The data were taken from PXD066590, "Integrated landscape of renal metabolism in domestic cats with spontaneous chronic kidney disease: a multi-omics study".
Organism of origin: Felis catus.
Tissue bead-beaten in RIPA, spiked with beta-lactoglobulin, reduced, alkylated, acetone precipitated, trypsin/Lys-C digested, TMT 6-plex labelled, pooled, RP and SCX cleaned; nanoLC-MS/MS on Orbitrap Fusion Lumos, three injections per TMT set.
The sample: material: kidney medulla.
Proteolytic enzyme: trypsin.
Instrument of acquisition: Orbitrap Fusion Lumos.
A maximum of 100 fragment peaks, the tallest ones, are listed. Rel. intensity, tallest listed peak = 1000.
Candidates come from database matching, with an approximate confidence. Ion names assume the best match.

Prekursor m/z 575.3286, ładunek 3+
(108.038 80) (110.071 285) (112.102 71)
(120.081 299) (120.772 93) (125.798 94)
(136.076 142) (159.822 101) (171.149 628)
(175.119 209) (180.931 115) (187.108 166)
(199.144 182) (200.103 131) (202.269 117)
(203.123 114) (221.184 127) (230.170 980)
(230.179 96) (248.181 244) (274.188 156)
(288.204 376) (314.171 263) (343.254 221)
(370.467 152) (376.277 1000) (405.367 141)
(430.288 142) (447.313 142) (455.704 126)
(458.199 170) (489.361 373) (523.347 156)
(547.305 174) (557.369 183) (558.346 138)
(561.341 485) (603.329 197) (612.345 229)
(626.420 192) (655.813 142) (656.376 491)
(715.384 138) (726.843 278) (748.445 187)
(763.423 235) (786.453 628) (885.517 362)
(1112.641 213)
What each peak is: 376.277 y1 +K[TMT6plex], 489.361 y2 +L, 626.420 y3 +H, 786.453 y4 +C[Carbamidomethyl], 885.517 y5 +V, 1112.641 y7 +NL, 656.376 y9²⁺ +AQ, 763.423 y11²⁺ +DV, 199.144 b2 +VV, 314.171 b3 +D, 171.149 a2, 200.103 internal-AQ, 110.071 immonium H, 230.170 tag ion
Peptide: VVDVAQNLVC[Carbamidomethyl]HLK[TMT6plex] - near certain
Mods: carbamidomethylation on C10 and a TMT 6/10/11-plex tag on K13; Calculated monoisotopic mass: 1722.9654 Da; Backbone bonds with an ion: 9 of 12; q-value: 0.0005; Organism: Felis catus; Measured neutral mass: 1722.964 Da